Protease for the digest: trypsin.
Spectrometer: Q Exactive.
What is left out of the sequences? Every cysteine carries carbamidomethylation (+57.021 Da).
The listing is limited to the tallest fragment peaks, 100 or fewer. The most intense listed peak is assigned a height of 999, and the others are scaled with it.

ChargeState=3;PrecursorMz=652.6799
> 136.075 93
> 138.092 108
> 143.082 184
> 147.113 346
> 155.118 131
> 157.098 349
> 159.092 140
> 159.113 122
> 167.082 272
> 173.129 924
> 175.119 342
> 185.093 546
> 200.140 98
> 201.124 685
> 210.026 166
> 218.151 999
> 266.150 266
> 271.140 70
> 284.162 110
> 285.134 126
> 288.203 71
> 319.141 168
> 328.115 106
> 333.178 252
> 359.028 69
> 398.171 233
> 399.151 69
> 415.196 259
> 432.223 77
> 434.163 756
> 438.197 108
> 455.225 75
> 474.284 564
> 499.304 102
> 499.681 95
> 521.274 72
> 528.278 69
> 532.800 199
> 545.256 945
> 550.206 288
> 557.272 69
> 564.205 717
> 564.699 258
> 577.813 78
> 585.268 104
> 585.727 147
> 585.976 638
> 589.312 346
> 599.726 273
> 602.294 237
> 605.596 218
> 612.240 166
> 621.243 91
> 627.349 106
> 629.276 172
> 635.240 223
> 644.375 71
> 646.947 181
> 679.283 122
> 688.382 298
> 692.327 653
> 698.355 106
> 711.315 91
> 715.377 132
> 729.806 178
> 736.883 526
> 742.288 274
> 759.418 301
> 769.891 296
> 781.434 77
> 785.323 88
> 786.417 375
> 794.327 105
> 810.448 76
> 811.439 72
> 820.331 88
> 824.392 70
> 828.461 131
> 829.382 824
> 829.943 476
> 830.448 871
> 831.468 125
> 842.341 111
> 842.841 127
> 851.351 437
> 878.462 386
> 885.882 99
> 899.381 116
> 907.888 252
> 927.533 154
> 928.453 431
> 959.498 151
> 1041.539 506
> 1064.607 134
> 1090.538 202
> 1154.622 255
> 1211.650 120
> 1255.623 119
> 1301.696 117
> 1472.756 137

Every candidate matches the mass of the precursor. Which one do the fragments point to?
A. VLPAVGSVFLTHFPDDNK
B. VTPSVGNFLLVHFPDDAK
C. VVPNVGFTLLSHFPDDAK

B, VTPSVGNFLLVHFPDDAK. Match counts for b and y ions: 1 for A, 18 for B and 8 for C.

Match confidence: 0.99
Peak labels:
y1 147.11
y2 218.15
y3 333.18
y5 545.26
y6 692.33
y7 829.38
y7++ 415.20
y8 928.45
y9 1041.54
y9++ 521.27
y10 1154.62
y10++ 577.81
y11 1301.70
y13 1472.76
y13++ 736.88
y14++ 786.42
y16++ 878.46
y16+++ 585.98
b2 201.12
y2-H2O 200.14
a2 173.13
PSV-H2O internal 266.15
VGN internal 271.14
PSV internal 284.16
GNF internal 319.14
PDD internal 328.12
PDDA internal 399.15
GNFL internal 432.22
PSVGN internal 455.23
PSVGNF internal 602.29